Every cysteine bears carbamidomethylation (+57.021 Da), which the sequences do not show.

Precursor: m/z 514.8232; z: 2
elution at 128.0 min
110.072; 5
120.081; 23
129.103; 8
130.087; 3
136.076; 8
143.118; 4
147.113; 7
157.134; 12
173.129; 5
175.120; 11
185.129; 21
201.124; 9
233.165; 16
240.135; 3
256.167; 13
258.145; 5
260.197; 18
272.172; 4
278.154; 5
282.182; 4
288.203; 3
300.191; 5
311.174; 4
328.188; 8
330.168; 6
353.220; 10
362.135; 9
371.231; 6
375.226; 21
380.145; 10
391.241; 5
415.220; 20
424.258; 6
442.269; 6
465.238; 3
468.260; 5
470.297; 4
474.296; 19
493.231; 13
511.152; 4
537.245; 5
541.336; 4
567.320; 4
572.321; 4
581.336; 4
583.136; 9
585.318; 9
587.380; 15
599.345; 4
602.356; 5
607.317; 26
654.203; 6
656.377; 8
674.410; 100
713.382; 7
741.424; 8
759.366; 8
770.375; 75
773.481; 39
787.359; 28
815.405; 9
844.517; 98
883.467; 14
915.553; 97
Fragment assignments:
147.113  y1
260.197  y2
375.226  y3
474.296  y4
587.380  y5
674.410  y6
773.481  y7
844.517  y8
915.553  y9
185.129  b2
256.167  b3
442.269  b5
129.103  y1-18
130.087  y1-17
424.258  b5-18
157.134  a2
173.129  int SL-28
201.124  int SL
240.135  int AVS-18
258.145  int AVS
282.182  int VSL-18
300.191  int VSL
328.188  int LVD
371.231  int AVSL
415.220  int SLVD
Ranking:
* IAAVSLVDLK 0.99
Modified residues: none
Calculated monoisotopic mass: 1027.6277 Da
Mass error: +4.0 ppm
Matched intensity: 58%
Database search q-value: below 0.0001
Protein: Putative collagen alpha-1(III) chain, related protein (BN1205_097300, A0A125YIJ7)
Position in protein: 32-41
Taxon: Toxoplasma gondii
Measured neutral mass: 1027.632 Da

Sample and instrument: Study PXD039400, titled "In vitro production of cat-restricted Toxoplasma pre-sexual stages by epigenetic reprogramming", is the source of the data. The study's record names Homo sapiens and Toxoplasma gondii RH. Infected human fibroblasts were lysed in cell lysis buffer. Proteins were stacked on a NuPAGE gel and digested in-gel with trypsin. NanoLC-MS/MS used a 200 cm µPAC column, a 360-min gradient and a Q Exactive HF. Sample details: strain: RH AP2XII-1 mAID / AP2XI-2 mAID; material: infected human foreskin fibroblast cells; genotype: AP2XII-1 and AP2XI-2 conditional double knockdown (auxin-inducible degron); treatment: indole-3-acetic acid (AP2 depletion); time: 48 h; medium: DMEM with 10% fetal bovine serum. Protease: trypsin. Instrument = Q Exactive HF.